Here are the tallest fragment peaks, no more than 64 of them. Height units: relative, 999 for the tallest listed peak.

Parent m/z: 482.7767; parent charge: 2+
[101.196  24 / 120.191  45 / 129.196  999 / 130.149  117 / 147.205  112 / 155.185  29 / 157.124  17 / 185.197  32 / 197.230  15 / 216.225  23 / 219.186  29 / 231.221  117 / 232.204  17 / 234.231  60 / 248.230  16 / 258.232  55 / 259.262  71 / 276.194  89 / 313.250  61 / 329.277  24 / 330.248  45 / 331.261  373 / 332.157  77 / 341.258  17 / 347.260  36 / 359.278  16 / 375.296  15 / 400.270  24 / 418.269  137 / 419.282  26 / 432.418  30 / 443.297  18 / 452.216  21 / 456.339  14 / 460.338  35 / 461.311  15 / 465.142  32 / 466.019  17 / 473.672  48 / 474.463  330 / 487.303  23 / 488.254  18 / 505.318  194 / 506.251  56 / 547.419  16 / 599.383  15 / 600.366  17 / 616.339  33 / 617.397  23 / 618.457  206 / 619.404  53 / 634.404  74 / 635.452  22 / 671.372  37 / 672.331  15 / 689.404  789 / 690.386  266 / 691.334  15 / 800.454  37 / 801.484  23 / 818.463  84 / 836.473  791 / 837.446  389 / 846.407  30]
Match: unassigned
Observed mass: 963.539 Da

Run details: Recorded for this sample: run type: standard. Fragmented using HCD. Source: synthetic peptides.